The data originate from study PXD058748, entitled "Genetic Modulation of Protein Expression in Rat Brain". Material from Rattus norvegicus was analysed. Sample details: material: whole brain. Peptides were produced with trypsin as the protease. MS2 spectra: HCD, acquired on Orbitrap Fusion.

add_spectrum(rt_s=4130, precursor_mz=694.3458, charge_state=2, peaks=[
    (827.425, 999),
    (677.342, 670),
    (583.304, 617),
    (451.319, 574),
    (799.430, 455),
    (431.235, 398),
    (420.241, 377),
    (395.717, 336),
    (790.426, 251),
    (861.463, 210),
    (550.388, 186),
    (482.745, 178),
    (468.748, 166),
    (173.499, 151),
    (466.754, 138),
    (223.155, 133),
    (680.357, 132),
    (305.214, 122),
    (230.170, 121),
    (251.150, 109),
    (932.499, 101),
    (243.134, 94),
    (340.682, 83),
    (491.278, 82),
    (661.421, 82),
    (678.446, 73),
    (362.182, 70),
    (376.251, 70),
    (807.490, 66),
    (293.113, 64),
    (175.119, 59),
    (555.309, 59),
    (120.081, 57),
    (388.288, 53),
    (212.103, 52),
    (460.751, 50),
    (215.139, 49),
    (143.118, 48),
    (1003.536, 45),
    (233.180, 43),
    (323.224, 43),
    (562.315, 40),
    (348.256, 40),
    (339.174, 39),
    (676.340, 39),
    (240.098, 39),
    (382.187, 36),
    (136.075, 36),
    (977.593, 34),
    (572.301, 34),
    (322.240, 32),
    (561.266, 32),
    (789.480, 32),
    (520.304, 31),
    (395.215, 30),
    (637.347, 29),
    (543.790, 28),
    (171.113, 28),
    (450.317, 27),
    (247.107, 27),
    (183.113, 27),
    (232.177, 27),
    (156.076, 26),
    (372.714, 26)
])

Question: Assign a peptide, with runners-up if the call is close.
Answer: (tmtpro)-DYPFHIEY (fairly confident)

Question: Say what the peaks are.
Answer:
ion	m/z
b4+	827.425
b2+	583.304
a4+	799.430
b1+	420.241
b5++	482.745
b3+	680.357
tag ion	305.214
y2-H2O+	293.113
a2+	555.309
imm. F	120.081
internal PFH	382.187
imm. Y	136.075
y4+	561.266

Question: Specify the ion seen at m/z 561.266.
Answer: The peak at m/z 561.266 is assigned to y4+, which represents the last 4 residues (HIEY), charge 1+.

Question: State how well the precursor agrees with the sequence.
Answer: Theoretical m/z = 694.3463, thus error = -0.7 ppm.